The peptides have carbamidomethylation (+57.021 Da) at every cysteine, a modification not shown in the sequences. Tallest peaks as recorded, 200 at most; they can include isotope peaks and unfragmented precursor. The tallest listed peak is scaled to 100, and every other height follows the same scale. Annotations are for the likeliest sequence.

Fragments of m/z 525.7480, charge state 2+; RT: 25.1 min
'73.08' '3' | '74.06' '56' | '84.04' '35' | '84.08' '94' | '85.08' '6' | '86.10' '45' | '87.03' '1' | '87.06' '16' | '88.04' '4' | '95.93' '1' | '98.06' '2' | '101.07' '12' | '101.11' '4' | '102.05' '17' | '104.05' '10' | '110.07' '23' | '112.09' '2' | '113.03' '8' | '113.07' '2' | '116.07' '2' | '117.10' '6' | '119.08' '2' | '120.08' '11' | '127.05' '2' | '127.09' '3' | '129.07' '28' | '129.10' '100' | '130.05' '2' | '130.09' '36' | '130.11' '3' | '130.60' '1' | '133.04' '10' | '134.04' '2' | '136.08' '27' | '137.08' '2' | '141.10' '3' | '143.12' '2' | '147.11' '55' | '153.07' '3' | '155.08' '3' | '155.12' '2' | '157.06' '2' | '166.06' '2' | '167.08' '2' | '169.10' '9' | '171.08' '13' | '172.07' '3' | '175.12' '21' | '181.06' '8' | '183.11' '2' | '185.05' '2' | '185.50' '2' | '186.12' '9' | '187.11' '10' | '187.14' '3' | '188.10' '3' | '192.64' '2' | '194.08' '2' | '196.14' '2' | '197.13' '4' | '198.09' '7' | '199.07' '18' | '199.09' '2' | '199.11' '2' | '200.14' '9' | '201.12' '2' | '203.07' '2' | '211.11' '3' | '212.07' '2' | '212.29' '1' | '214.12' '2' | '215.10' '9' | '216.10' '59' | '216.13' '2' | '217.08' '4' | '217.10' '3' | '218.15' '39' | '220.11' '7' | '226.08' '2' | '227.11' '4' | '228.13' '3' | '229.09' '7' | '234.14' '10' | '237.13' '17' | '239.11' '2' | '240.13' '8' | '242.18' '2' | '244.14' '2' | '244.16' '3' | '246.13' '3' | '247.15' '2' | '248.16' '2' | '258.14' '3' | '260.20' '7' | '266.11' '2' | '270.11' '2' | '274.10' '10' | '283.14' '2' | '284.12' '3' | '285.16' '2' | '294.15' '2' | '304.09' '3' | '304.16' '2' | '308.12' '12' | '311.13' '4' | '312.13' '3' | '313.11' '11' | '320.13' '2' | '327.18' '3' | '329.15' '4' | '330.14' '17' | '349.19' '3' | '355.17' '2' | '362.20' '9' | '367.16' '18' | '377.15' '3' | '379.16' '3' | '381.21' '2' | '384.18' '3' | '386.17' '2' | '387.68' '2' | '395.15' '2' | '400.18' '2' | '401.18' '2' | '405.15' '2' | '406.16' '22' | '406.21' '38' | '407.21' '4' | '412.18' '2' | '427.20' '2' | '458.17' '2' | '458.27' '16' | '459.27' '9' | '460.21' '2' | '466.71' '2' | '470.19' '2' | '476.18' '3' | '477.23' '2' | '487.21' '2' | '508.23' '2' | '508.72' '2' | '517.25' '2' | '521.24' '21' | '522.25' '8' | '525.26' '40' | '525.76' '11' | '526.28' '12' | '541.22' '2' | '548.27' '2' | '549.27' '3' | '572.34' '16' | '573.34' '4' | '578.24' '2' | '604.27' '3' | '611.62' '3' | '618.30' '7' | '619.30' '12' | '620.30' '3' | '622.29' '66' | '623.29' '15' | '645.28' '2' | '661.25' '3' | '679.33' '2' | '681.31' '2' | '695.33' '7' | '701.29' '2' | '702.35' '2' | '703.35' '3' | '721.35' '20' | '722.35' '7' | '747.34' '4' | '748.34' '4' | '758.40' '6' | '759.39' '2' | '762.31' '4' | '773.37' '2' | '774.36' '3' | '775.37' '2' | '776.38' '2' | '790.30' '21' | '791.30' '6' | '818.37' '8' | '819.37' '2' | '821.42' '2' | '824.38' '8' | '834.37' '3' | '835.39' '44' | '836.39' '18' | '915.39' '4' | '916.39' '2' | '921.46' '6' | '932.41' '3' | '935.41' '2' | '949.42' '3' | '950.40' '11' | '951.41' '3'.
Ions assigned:
m/z 74.06: a1
m/z 84.08: imm(K-NH3)
m/z 85.08: imm(K-NH3) 13C
m/z 87.06: imm(N)
m/z 88.04: imm(D)
m/z 101.11: imm(K)
m/z 104.05: imm(M)
m/z 129.10: y1-H2O
m/z 130.09: y1-NH3
m/z 130.11: y1-H2O 13C
m/z 147.11: y1
m/z 188.10: a2
m/z 198.09: b2-H2O
m/z 199.07: b2-NH3
m/z 200.14: y2-H2O
m/z 201.12: y2-NH3
m/z 216.10: b2
m/z 217.10: b2 13C
m/z 218.15: y2
m/z 274.10: int TDG
m/z 304.09: int DGM
m/z 312.13: b3-H2O
m/z 313.11: b3-NH3
m/z 330.14: b3
m/z 349.19: y3
m/z 405.15: int TDGM
m/z 406.21: y4
m/z 407.21: y4 13C
m/z 412.18: b4-NH3
m/z 466.71: y9-NH3++
m/z 521.24: y5
m/z 604.27: y6-H2O
m/z 622.29: y6
m/z 623.29: y6 13C
m/z 645.28: b6
m/z 721.35: y7
m/z 818.37: y8-NH3
m/z 819.37: y8-NH3 13C
m/z 835.39: y8
m/z 836.39: y8 13C
m/z 932.41: y9-NH3
Top hit: TNNVTDGMAK
Match confidence: confident, 99%
Formula: C41H71N13O17S | Precursor error: +0.3 ppm | Intensity explained: 48% | Bond coverage: 8 of 9 | Neutral mass: 1049.481 Da | Order not fixed by the main ion series: T1-N2

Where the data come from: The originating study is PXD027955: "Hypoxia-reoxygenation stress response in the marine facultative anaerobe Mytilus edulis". Source organism: Mytilus edulis. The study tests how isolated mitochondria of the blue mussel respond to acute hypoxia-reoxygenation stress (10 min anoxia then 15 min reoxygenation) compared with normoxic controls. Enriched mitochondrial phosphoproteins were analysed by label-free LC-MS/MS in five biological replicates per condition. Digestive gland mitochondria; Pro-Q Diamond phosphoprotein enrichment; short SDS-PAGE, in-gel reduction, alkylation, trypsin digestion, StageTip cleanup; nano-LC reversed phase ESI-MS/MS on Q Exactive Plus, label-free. Sample conditions: material: digestive gland mitochondria; extract: phosphoprotein enrichment; treatment: hypoxia-reoxygenation (10 min anoxia, 15 min reoxygenation). The digesting enzyme was trypsin.